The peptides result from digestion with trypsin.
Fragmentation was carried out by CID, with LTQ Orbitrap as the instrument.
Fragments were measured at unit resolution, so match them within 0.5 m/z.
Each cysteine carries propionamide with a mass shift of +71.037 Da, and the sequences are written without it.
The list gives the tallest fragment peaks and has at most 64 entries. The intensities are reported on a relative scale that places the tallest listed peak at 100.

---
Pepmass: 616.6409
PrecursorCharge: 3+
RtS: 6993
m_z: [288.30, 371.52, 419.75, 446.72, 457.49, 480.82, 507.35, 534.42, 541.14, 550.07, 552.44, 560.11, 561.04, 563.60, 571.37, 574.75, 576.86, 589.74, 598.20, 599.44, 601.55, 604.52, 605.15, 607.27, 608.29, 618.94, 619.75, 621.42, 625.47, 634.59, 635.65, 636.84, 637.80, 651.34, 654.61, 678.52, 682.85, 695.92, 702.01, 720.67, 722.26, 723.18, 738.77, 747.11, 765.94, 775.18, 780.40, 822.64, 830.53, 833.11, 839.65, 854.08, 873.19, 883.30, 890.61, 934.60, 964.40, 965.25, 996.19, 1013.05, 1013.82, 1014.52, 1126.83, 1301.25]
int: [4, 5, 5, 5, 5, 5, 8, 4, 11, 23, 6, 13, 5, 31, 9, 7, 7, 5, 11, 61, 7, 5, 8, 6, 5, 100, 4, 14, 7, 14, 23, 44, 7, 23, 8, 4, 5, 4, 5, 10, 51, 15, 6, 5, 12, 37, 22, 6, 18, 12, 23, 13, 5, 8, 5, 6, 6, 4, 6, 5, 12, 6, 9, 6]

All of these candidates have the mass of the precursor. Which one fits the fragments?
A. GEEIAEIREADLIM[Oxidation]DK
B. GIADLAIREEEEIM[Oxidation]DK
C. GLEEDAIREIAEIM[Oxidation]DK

It is C, GLEEDAIREIAEIM[Oxidation]DK.

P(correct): 99%
Fragment ions: [(507.35, "b(9) 2+"), (560.11, "y(14) 3+"), (563.60, "b(10) 2+"), (599.44, "b(11) 2+"), (651.34, "y(5)"), (720.67, "b(13) 2+"), (722.26, "y(6)"), (723.18, "y(6) 13C"), (765.94, "y(13)-H2O 2+"), (775.18, "y(13) 2+"), (830.53, "y(14)-H2O 2+"), (839.65, "y(14) 2+"), (964.40, "y(8)"), (965.25, "y(8) 13C"), (1013.82, "b(9)"), (1126.83, "b(10)")]